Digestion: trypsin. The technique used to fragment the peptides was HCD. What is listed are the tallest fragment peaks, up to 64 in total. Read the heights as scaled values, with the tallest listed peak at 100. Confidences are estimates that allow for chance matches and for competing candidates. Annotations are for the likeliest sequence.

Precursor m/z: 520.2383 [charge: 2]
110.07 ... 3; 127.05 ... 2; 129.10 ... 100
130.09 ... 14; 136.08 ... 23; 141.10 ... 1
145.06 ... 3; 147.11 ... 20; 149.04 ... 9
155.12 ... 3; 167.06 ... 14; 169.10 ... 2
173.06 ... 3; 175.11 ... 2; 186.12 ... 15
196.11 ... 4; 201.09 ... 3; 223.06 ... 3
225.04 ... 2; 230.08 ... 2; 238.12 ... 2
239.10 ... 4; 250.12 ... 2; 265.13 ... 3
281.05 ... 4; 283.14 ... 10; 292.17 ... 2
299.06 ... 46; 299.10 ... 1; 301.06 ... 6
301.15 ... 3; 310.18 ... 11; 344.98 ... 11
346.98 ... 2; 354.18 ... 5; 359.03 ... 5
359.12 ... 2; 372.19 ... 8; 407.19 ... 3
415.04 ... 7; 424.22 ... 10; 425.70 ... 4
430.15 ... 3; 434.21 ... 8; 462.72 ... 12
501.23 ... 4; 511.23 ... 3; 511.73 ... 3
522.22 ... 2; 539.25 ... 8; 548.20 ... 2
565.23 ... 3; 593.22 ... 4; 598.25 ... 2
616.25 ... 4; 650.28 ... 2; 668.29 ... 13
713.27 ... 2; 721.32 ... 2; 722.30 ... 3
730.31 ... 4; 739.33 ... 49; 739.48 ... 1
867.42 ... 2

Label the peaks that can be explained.
147.11 y1 +K
310.18 y2 +Y
424.22 y3 +N
539.25 y4 +D
668.29 y5 +E
739.33 y6 +A
867.42 y7 +K
434.21 y7(2+)
462.72 y8(2+) +G
173.06 b2 +N[Deamidated]G
301.15 b3 +K
372.19 b4 +A
501.23 b5 +E
616.25 b6 +D
730.31 b7 +N
129.10 y1-H2O
130.09 y1-NH3
292.17 y2-H2O
407.19 y3-NH3
522.22 y4-NH3
650.28 y5-H2O
721.32 y6-H2O
722.30 y6-NH3
425.70 y7-NH3(2+)
283.14 b3-H2O
354.18 b4-H2O
598.25 b6-H2O
713.27 b7-NH3
145.06 a2
511.23 p-H2O(2+)
511.73 p-NH3(2+)
186.12 internal-GK
201.09 internal-AE
230.08 internal-DN
359.12 internal-EDN
136.08 imm. Y

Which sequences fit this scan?
N[Deamidated]GKAEDNYK (confidence 0.99)

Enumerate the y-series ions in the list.
y1, y2, y3, y4, y5, y6, y7 and y8.